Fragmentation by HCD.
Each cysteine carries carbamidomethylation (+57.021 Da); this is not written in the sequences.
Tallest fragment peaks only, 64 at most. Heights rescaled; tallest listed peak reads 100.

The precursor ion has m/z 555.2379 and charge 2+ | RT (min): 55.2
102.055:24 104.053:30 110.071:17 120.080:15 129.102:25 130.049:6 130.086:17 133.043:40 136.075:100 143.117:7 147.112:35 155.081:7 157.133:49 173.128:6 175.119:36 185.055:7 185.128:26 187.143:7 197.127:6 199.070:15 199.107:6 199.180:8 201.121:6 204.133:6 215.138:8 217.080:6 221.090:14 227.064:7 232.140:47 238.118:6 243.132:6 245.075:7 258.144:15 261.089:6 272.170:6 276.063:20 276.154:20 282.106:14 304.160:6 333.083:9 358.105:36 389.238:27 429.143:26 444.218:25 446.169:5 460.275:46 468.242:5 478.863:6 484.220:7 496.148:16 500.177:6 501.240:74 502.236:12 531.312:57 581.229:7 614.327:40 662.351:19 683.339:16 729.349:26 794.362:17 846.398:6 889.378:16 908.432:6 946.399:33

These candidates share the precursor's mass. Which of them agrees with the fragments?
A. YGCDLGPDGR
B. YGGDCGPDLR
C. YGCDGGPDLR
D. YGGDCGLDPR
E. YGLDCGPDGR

Candidate A, YGCDLGPDGR.

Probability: 99%
Ions assigned: 136.075 -> Imm-Y, 501.240 -> y5, 232.140 -> y2, 133.043 -> Imm-C(cam), 614.327 -> y6, 175.119 -> y1, 946.399 -> y9, 729.349 -> y7, 444.218 -> y4, 496.148 -> b4, 889.378 -> y8, 221.090 -> b2, 333.083 -> internal GCD, 446.169 -> internal GCDL